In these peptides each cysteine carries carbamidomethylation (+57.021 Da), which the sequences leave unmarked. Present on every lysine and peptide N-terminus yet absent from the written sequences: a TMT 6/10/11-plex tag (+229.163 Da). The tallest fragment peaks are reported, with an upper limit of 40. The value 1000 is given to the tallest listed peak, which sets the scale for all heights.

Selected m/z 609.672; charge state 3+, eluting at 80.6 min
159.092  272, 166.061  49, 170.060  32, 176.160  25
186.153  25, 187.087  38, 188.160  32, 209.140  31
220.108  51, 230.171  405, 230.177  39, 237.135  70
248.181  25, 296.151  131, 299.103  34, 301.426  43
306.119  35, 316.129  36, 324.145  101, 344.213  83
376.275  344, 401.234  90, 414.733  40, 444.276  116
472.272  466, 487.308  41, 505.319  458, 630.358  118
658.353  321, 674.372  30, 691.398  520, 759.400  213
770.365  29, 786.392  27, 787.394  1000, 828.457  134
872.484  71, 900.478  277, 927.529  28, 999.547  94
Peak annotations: 159.092 is imm. W | 209.140 is int VH-CO | 230.171 is whole tag | 237.135 is int VH | 296.151 is int HW-CO | 316.129 is int WE | 324.145 is int HW | 344.213 is b1 | 376.275 is y1 | 401.234 is b2 | 414.733 is y4++ | 444.276 is a3 | 472.272 is b3 | 487.308 is y2-H2O | 505.319 is y2 | 630.358 is a4 | 658.353 is b4 | 674.372 is y3-NH3 | 691.398 is y3 | 759.400 is a5 | 770.365 is b5-NH3 | 787.394 is b5 | 828.457 is y4 | 872.484 is a6 | 900.478 is b6 | 927.529 is y5 | 999.547 is b7
Leading candidate: NGAWEIVHWEK, 0.99
Modified residues: only the fixed ones
Intensity explained: 92%
Bonds covered: 10 of 10
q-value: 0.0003
Organism: Mus musculus
Measured neutral mass: 1825.994 Da
Order not fixed by the main ion series: none

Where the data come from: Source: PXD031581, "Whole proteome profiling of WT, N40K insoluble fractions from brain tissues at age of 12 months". Sample organism: Mus musculus. Sample conditions: run type: fraction series; material: hippocampus; time: 12 months of age; extract: RIPA-insoluble fraction (8 M urea, 2% SDS); tmt mix: wild type and N40K transgenic; fraction: 15. Digest: trypsin. Tandem mass spectra were obtained on Q Exactive HF by means of HCD fragmentation.